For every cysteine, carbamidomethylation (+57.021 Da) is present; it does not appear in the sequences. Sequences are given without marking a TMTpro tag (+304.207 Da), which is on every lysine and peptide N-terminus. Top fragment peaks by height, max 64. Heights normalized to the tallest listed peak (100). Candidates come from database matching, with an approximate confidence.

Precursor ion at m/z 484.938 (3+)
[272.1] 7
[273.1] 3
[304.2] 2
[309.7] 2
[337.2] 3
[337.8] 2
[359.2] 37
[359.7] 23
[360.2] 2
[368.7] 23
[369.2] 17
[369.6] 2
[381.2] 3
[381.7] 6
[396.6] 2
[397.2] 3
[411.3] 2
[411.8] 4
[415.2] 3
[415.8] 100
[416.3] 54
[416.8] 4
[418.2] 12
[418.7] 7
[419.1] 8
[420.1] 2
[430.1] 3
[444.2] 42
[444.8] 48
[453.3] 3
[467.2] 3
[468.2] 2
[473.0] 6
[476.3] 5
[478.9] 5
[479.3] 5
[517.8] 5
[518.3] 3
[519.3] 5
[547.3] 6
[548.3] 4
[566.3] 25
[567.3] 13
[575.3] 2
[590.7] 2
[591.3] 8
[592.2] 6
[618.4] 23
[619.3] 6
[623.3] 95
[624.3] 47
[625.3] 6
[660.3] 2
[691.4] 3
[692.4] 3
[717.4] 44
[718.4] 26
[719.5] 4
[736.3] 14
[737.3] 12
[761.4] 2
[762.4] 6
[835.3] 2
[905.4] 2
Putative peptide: DVVVLGFDER (confidence 99%)
Elemental formula: C59[13C]7H106N14[15N]2O20
Calculated monoisotopic mass: 1451.7945 Da
Share of listed intensity explained: 61%
Bonds covered: 7 of 9
Taxon: Streptomyces formicae
Measured neutral mass: 1451.792 Da
Marked peaks: y2 at 304.2, b4++ at 359.2, y6++ at 368.7, b5++ at 415.8, y7++ at 418.2, y3 at 419.1, b6++ at 444.2, b2 at 519.3, y4 at 566.3, b3 at 618.4, b3 13C at 619.3, y5 at 623.3, y5 13C at 624.3, b4 at 717.4, b4 13C at 718.4, y6 at 736.3

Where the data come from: Organism: Streptomyces formicae. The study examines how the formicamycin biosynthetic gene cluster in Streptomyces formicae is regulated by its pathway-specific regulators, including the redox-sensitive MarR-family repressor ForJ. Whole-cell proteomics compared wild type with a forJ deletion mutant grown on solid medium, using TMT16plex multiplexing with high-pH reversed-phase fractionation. Digestion: trypsin. These are CID spectra acquired on Orbitrap Eclipse. Fragment m/z values are accurate only to about 0.5.